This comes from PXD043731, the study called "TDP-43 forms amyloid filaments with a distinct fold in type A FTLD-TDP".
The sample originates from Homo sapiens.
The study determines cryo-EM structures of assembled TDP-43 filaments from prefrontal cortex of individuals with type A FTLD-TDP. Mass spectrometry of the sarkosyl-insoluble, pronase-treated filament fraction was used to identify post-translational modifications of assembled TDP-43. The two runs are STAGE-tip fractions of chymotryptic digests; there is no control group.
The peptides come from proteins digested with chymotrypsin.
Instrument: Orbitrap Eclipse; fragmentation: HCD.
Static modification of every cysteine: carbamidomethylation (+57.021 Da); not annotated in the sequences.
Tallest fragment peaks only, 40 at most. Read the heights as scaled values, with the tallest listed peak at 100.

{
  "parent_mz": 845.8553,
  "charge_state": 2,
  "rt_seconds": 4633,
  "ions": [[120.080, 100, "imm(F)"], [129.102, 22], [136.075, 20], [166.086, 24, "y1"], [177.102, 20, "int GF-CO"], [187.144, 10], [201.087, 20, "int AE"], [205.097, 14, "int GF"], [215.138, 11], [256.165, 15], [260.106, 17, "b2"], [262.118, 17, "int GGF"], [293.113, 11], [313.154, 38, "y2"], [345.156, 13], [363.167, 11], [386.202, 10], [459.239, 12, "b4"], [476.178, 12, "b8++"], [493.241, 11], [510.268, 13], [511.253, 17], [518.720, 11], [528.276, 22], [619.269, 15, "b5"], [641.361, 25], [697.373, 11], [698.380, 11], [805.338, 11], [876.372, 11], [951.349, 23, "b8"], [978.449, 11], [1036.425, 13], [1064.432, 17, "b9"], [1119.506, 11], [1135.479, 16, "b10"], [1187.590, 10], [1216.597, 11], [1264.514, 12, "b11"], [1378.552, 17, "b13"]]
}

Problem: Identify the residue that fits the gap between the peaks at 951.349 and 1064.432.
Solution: The gap amounts to 113.083; the matching residue is leucine or isoleucine (L/I) at residue mass 113.084.

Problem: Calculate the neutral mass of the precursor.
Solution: By the relation M = (m/z − 1.00728) × 2, M is 1689.696 Da.

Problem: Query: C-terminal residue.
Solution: Phenylalanine [F].

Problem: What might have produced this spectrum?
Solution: VCKACGCDLAEGGFF (prob. 99%)

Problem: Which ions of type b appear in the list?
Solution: b2, b4, b5, b8, b9, b10, b11 and b13.

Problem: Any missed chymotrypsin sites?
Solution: missed=2; after L9 and F14.

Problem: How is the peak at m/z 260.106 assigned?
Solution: The signal at m/z 260.106 is annotated b2: the first 2 residues (VC), charge 1+.

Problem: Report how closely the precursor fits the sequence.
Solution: The mass error is +0.7 ppm, as the calculated m/z is 845.8547.